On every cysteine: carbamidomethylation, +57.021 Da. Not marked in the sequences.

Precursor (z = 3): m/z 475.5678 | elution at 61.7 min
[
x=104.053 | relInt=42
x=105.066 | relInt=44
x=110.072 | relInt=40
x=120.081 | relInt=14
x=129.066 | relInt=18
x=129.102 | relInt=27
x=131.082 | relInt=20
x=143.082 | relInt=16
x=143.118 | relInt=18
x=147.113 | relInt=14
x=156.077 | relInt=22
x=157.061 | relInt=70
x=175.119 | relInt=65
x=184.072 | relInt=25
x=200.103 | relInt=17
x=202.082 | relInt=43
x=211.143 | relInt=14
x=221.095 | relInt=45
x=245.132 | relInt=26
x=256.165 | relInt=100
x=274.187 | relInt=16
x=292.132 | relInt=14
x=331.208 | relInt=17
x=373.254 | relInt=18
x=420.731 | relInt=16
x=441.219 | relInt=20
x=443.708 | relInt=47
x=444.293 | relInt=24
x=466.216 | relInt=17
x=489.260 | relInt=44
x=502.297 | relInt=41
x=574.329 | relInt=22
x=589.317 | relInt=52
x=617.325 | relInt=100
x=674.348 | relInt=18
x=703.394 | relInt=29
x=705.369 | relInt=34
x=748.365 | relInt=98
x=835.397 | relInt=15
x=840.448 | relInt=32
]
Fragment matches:
imm. H 110.072
y1 175.119
y2 274.187
y3 331.208
y7(2+) 420.731
y4 444.293
y8(2+) 489.260
y10(2+) 589.317
y6 703.394
y7 840.448
Peptide: SCSIHHCVLGVR
P(correct): 99%
Modifications: only the fixed ones | Formula: C58H97N21O17S2 | Precursor mass error: +0.2 ppm | Intensity explained: 25% | Bonds covered: 8 of 11 | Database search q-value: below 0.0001 | Residues whose order the peaks leave open: S1-C2, S3-I4, C7-V8

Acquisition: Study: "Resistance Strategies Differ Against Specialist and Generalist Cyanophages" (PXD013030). The sample: organism: Synechococcus; treatment: uninfected. Peptides were produced with trypsin as the protease. MS instrument: Q Exactive | fragmentation: HCD.